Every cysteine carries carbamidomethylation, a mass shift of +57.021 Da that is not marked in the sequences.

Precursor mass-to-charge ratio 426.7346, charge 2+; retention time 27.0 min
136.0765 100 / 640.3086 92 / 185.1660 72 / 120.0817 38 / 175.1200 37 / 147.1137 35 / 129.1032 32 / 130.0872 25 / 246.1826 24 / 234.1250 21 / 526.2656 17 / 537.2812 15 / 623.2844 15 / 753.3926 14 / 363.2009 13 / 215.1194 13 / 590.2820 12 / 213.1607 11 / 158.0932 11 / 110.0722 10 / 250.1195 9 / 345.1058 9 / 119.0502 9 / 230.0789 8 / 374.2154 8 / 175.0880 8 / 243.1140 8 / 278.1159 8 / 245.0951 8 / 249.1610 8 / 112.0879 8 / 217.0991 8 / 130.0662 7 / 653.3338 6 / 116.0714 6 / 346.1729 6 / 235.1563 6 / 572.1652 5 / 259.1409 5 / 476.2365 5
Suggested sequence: VINYSTR, 0.99
Mods: none; Elemental formula: C37H61N11O12; Calculated mass: 851.4501 Da; Cleavages seen: 5 of 6; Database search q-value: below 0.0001; Protein: GPI-anchor transamidase subunit (CAALFM_C500040CA, A0A1D8PMT2); Observed mass: 851.455 Da
Peak labels: immonium Y (136.0765); y5 (640.3086); a2 (185.1660); y1 (175.1200); y4 (526.2656); y5-NH3 (623.2844); y6 (753.3926); y3 (363.2009); b2 (213.1607); y1-NH3 (158.0932); internal-NY-CO (250.1195); internal-NY (278.1159); immonium R-NH3 (112.0879); y3-NH3 (346.1729); y2-NH3 (259.1409)

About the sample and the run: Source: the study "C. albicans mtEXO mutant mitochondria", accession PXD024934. Origin (species): Candida albicans. Sample conditions: material: isolated mitochondria; extract: FASP trypsin digest. The protease here was trypsin. Instrument used: LTQ Orbitrap Elite. Fragmentation used: HCD.